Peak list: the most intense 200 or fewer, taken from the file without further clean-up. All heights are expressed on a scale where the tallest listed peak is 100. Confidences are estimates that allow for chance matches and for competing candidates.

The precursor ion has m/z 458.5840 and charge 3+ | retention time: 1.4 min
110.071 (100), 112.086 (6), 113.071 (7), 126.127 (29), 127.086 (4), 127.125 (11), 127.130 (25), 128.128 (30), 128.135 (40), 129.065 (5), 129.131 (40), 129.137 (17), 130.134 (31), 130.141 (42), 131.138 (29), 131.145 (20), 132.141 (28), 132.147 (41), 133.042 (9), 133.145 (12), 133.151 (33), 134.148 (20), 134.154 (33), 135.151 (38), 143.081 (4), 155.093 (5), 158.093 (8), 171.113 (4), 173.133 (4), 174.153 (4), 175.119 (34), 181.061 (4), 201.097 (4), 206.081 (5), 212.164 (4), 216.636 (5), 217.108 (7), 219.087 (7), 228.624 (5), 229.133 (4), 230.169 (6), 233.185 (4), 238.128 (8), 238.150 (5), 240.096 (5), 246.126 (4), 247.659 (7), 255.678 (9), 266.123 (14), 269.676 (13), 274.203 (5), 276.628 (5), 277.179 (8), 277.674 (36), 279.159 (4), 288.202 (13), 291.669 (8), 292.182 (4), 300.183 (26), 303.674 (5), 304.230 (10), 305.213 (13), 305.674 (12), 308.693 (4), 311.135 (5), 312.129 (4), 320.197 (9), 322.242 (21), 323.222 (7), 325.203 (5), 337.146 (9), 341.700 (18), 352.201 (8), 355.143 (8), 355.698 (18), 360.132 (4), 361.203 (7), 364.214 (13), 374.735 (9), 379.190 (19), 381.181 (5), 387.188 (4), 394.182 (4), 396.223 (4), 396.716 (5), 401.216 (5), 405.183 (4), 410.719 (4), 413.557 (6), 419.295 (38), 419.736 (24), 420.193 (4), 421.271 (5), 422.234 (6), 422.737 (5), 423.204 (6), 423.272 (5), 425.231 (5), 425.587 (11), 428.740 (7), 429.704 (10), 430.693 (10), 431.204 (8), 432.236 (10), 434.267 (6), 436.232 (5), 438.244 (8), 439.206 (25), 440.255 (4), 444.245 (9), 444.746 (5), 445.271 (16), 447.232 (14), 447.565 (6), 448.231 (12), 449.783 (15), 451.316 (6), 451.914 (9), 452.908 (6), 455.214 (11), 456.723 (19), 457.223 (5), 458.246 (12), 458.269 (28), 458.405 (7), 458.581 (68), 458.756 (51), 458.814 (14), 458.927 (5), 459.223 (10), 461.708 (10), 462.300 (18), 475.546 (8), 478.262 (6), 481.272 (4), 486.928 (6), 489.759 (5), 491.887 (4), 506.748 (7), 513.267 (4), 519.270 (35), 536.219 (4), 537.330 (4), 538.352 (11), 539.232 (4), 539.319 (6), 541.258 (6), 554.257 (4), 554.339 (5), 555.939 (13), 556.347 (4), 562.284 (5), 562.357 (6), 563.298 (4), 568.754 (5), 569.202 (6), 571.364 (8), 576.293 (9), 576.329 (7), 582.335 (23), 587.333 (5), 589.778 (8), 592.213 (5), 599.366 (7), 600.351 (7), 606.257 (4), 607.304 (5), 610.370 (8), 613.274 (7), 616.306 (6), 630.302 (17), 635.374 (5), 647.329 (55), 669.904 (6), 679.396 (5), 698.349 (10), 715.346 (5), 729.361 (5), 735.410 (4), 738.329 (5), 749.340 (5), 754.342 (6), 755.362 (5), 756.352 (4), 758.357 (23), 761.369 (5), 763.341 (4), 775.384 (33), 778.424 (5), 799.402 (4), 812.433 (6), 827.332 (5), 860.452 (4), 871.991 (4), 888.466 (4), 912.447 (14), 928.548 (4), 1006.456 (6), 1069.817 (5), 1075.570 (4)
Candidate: (tmtpro)-R(cit)HQQAC(cam)LR
ID confidence: 90%
PTMs: a TMTpro tag on the N-terminus, citrullination on R1 and carbamidomethylation on C6
Molecular formula: C50[13C]7H97N19[15N]2O16S
Mass error: -1.2 ppm
Intensity explained: 50%
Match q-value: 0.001
From protein: Pleckstrin homology domain-containing family A member 5 (PLEKHA5, Q9HAU0)
Residues: 911-918
Protein's organism: Homo sapiens
Neutral mass: 1372.730 Da
Order not fixed by the main ion series: A5-C6
Ion assignments:
110.071 immonium H
112.086 immonium R-NH3
126.127 reporter
127.125 reporter
127.130 reporter
128.128 reporter
128.135 reporter
129.131 reporter
129.137 reporter
130.134 reporter
130.141 reporter
131.138 reporter
131.145 reporter
132.141 reporter
132.147 reporter
133.042 immonium C(cam)
133.145 reporter
133.151 reporter
134.148 reporter
134.154 reporter
135.151 reporter
158.093 y1-NH3
175.119 y1
238.128 internal HQ-CO
266.123 internal HQ
288.202 y2
291.669 b2-NH3++
300.183 b2++
305.213 whole tag
355.698 b3-NH3++
360.132 internal QAC(cam)
364.214 b3++
394.182 internal HQQ
431.204 y3-NH3
452.908 precursor-NH3+++
456.723 y7++
457.223 y7++ M+1
458.581 precursor+++
462.300 b1
519.270 y4
571.364 a2
582.335 b2-NH3
599.366 b2
630.302 y5-NH3
647.329 y5
758.357 y6-NH3
775.384 y6
912.447 y7

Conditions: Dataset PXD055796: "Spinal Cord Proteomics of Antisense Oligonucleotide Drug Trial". The biological source of the sample is Homo sapiens. The sample: run type: fraction series; material: spinal cord tissue; extract: high-pH reversed-phase peptide fraction; fraction: 57. The proteins had been digested by trypsin. Mass spectrometer Orbitrap Astral, fragmentation HCD.